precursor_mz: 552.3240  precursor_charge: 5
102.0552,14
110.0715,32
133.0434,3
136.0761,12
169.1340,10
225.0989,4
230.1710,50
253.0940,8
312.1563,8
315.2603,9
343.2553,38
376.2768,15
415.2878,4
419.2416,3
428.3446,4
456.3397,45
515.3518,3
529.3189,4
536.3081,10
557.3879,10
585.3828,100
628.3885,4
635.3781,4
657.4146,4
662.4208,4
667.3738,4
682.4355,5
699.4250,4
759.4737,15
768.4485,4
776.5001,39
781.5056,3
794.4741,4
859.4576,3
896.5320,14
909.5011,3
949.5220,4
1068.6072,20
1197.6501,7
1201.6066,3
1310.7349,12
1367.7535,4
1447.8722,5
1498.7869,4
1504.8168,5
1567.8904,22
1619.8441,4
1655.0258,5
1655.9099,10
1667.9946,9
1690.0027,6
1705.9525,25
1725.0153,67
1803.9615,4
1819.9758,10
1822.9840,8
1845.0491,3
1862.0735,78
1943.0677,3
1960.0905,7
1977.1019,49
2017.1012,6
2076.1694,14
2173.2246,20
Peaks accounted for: 376.2768 y1 +K(+229.16), 776.5001 y4 +PFR, 1068.6072 y6 +YE, 1197.6501 y7 +E, 1310.7349 y8 +I, 1667.9946 y9 +K(+229.16), 1725.0153 y10 +G, 1862.0735 y11 +H, 1977.1019 y12 +D, 2076.1694 y13 +V, 2173.2246 y14 +P, 343.2553 b1 +(+229.16)-L, 456.3397 b2 +L, 585.3828 b3 +E, 682.4355 b4 +P, 781.5056 b5 +V, 896.5320 b6 +D, 1447.8722 b9 +HGK(+229.16), 1690.0027 b11 +IE, 515.3518 y2-NH3, 662.4208 y3-NH3, 759.4737 y4-NH3, 1845.0491 y11-NH3, 1960.0905 y12-NH3, 315.2603 a1, 428.3446 a2, 557.3879 a3, 225.0989 internal DH-CO, 253.0940 internal DH, 312.1563 internal PVD, 415.2878 internal GK(+229.16), 657.4146 internal GK(+229.16)IE, 667.3738 internal DHGK(+229.16), 102.0552 E immonium, 110.0715 H immonium, 136.0761 Y immonium, 230.1710 tag ion
Suggested sequence: (+229.16)-LLEPVDHGK(+229.16)IEYEPFRK(+229.16), almost certain
Chemical formula: C120[13C]12H208N27[15N]3O33
Calculated mass: 2756.5834 Da
Error: +0.1 ppm
Explained intensity: 81%
Organism: Homo sapiens
Residues the ladder does not order: Y12-E13, P14-R16

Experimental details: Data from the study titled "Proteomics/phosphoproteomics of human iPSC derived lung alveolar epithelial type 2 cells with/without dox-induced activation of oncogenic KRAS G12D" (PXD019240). Source species: Homo sapiens. Sample details: strain: iPSC line with NKX2-1 GFP and SFTPC tdTomato reporters; material: iPSC-derived alveolar epithelial type 2 cells; genotype: doxycycline-inducible KRAS G12D in AAVS1; extract: whole proteome; tmt mix: doxycycline vs vehicle. The proteins underwent trypsin digestion. Measurements were performed with Q Exactive HF-X as the instrument. The peak lists were processed by MaxQuant, which moves fragments of known charge to their 1+ m/z.